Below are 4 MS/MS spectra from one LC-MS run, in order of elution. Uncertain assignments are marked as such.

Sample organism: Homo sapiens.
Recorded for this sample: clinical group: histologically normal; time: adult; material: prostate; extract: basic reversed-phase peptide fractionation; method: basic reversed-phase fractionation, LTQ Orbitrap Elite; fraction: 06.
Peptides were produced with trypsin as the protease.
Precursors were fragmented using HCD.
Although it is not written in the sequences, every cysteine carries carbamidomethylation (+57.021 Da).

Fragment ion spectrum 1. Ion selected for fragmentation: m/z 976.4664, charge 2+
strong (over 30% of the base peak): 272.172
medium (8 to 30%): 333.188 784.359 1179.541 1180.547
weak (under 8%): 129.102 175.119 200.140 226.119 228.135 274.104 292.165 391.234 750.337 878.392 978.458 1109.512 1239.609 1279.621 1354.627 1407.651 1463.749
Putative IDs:
#1 IGTDGTQVAMVQFTDDPR via the M+1 peak 60%
#2 IGTDGTQVAMVQ[Deamidated]FTDDPR 30%
Annotation, taking the likeliest candidate: 175.119 (y1), 200.140 (internal-QV-CO), 228.135 (internal-QV), 272.172 (y2), 274.104 (internal-GTD), 750.337 (y6), 878.392 (y7), 1179.541 (y10), 1180.547 (y10 isotope)

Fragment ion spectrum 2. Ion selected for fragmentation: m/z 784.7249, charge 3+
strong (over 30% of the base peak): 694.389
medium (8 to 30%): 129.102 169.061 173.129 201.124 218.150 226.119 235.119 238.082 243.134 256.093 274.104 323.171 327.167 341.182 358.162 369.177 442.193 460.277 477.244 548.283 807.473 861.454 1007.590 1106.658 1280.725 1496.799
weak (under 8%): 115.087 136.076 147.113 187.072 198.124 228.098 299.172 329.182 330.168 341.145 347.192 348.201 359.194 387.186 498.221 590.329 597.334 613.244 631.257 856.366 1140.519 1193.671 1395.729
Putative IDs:
#1 EGSLEDPQTDSSVSLLPHLEAK 99%
Molecular formula: C100H162N26O39 | Residues whose order the peaks leave open: E1-G2, E5-D6, P7-Q8, T9-D10, S14-L15
Annotation: 129.102 (y1-H2O), 147.113 (y1), 169.061 (b2-H2O), 187.072 (b2), 198.124 (internal-PQ-CO), 201.124 (y2-NH3), 218.150 (y2), 226.119 (internal-PQ), 235.119 (internal-PH), 243.134 (internal-LE), 256.093 (b3-H2O), 274.104 (b3), 299.172 (y5++), 327.167 (internal-PQT), 329.182 (y3-H2O), 330.168 (y3-NH3), 341.145 (internal-DPQ), 347.192 (y3), 348.201 (internal-LPH), 358.162 (internal-LED), 359.194 (a4), 369.177 (b4-H2O), 387.186 (b4), 442.193 (internal-DPQT), 460.277 (y4), 477.244 (internal-PHLE), 498.221 (b5-H2O), 548.283 (internal-PHLEA), 597.334 (y5), 613.244 (b6-H2O), 631.257 (b6), 694.389 (y6), 807.473 (y7), 856.366 (b8), 861.454 (y16++), 1007.590 (y9), 1106.658 (y10), 1280.725 (y12), 1496.799 (y14)

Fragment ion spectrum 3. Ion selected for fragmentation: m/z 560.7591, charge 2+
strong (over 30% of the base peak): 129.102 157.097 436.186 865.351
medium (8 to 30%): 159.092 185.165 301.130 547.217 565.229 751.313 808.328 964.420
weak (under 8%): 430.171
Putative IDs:
#1 [Carbamyl]-IVGGWECEK 99%
Molecular formula: C48H73N13O16S | Residues whose order the peaks leave open: C7-K9
Annotation: 129.102 (a1), 157.097 (b1), 159.092 (imm(W)), 301.130 (internal-GGW), 430.171 (internal-GGWE), 436.186 (y3), 547.217 (y4-H2O), 565.229 (y4), 751.313 (y5), 808.328 (y6), 865.351 (y7), 964.420 (y8)

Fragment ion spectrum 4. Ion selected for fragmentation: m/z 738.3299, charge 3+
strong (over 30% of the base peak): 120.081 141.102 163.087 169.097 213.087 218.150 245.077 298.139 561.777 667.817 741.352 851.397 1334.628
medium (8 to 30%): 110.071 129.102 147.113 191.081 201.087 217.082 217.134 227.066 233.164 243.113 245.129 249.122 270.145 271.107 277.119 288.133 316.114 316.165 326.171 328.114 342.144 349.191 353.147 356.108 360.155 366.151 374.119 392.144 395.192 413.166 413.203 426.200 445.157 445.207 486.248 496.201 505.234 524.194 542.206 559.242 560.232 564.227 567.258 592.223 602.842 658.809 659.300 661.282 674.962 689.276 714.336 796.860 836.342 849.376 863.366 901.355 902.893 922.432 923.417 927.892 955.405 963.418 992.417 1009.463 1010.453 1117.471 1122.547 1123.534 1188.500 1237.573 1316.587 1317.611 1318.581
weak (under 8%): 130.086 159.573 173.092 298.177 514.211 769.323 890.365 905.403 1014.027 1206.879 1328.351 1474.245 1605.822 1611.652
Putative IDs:
#1 [Carbamyl]-FPAEDEFPDLSAHNNHMAK 99%
Molecular formula: C96H137N27O32S | Residues whose order the peaks leave open: A3-E6
Annotation: 110.071 (imm(H)), 120.081 (imm(F)), 129.102 (y1-H2O), 130.086 (y1-NH3), 141.102 (internal-PA-CO), 147.113 (y1), 163.087 (a1), 169.097 (internal-PA), 173.092 (internal-AE-CO), 191.081 (b1), 201.087 (internal-AE), 213.087 (internal-PD), 217.082 (internal-ED-CO), 217.134 (internal-FP-CO), 218.150 (y2), 227.066 (internal-ED-H2O), 245.077 (internal-ED), 245.129 (internal-FP), 249.122 (internal-EF-CO), 277.119 (internal-EF), 288.133 (b2), 298.139 (internal-PAE), 316.114 (internal-AED), 326.171 (internal-PDL), 349.191 (y3), 356.108 (internal-EDE-H2O), 360.155 (internal-FPD), 366.151 (internal-HNN), 374.119 (internal-EDE), 392.144 (internal-DEF), 413.166 (internal-PAED), 413.203 (internal-PDLS), 426.200 (y7++), 445.157 (internal-AEDE), 486.248 (y4), 505.234 (y9++), 542.206 (internal-PAEDE), 561.777 (y10++), 658.809 (y12-H2O++), 659.300 (y12-NH3++), 667.817 (y12++), 689.276 (internal-PAEDEF), 714.336 (y6), 741.352 (y13++), 796.860 (y14-H2O++), 851.397 (y7), 905.403 (y8-NH3), 922.432 (y8), 963.418 (y17++), 1009.463 (y9), 1122.547 (y10), 1237.573 (y11), 1317.611 (y12-NH3), 1334.628 (y12)